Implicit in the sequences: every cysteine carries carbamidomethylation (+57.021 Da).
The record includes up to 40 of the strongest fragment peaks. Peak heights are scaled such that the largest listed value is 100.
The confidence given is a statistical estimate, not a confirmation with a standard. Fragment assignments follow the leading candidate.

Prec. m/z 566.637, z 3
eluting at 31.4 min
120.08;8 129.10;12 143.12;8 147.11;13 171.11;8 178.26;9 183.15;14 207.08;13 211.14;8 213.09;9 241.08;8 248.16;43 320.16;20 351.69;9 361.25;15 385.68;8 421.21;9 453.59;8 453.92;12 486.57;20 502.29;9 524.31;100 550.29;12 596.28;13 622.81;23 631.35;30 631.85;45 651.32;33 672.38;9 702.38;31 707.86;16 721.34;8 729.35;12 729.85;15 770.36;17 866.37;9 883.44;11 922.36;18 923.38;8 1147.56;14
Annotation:
721.34 y6
1147.56 y11
622.81 y12²⁺
651.32 y13²⁺
707.86 y14²⁺
171.11 b2
143.12 a2
Rank 1: AVILGPPGSGKGTVCER
Confidence: 90%
Formula: C72H124N22O23S | Calculated monoisotopic mass: 1696.8930 Da | Matched intensity: 16% | Backbone bonds with an ion: 6 of 16 | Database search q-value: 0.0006 | From protein: Adenylate kinase 4, mitochondrial (Ak4, Q9WUR9)

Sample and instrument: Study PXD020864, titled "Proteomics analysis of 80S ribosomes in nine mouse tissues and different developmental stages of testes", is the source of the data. The sample originates from Mus musculus. Sample details: material: kidney; time: adult; extract: 80S ribosome (monosome) proteins. Digested with trypsin. Spectra were recorded on Orbitrap Fusion Lumos using HCD fragmentation.